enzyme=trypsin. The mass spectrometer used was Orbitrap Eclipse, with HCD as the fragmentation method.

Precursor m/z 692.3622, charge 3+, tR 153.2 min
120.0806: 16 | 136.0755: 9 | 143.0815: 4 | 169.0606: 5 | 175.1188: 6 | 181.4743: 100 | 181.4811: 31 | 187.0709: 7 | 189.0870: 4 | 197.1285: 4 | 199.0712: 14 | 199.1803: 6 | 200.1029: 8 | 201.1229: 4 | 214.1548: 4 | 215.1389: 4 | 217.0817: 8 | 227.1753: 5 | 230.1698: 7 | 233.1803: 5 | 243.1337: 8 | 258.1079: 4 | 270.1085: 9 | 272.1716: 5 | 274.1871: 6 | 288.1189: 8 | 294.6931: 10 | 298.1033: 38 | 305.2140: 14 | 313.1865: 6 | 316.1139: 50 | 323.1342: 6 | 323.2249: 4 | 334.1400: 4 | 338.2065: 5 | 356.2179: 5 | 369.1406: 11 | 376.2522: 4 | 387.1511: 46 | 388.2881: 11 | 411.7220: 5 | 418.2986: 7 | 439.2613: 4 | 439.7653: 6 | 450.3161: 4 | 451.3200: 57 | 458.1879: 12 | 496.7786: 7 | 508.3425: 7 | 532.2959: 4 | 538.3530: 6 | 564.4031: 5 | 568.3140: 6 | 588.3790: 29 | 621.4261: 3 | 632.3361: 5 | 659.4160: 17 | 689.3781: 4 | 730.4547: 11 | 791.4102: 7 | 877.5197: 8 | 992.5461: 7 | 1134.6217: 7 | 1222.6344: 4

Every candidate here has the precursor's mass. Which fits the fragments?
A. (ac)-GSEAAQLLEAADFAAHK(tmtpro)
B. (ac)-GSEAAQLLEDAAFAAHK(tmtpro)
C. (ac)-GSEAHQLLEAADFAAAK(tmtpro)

A fits best. Matched fragment ions of the b and y series: 16 for A, 13 for B and 4 for C.

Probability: 99%
Peak assignments: y1 = 451.32 | b3 = 316.11 | b4 = 387.15 | b3-H2O = 298.10 | y2 = 588.38 | y3 = 659.42 | immonium F = 120.08 | internal SE-H2O = 199.07 | whole tag = 305.21 | b5 = 458.19 | b4-H2O = 369.14 | y4 = 730.45 | y2++ = 294.69 | a3 = 288.12 | internal SE = 217.08 | y5 = 877.52 | internal AQ = 200.10 | internal LE = 243.13 | b2 = 187.07 | y6 = 992.55 | y6++ = 496.78 | y8 = 1134.62 | internal LL-CO = 199.18 | internal AQL = 313.19 | y9++ = 632.34 | internal LL = 227.18 | b2-H2O = 169.06 | internal LLE-H2O = 338.21 | internal LLE = 356.22 | y7++ = 532.30 | internal ADF = 334.14 | internal AA = 143.08 | internal SE-CO = 189.09 | internal LE-CO = 215.14 | internal AAD = 258.11 | y5++ = 439.26